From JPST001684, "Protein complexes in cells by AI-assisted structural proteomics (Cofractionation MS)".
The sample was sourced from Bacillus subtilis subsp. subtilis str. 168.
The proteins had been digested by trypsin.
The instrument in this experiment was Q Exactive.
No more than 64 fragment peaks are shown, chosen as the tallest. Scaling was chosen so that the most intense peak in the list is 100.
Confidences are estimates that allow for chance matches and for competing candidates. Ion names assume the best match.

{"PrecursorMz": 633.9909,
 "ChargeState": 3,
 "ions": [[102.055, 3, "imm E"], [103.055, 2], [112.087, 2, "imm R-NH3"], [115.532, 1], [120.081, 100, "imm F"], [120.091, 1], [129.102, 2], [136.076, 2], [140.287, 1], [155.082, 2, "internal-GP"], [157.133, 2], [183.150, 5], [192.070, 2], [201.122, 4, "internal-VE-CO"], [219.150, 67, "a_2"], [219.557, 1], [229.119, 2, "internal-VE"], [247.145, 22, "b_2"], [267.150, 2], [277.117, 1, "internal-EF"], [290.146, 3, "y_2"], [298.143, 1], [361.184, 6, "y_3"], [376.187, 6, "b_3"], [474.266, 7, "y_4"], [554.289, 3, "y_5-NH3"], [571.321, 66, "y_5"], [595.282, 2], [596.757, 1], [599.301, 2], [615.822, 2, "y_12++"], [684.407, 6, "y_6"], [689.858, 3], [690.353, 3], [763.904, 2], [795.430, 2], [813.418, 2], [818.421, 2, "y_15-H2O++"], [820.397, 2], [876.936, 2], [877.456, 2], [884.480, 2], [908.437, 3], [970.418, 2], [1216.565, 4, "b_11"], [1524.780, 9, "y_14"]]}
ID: FVEFFGPGIAELPLADR with a sodium ion in place of a proton (+21.982 Da); the site is not settled
Certainty: probable, 90%
Taxon: Bacillus subtilis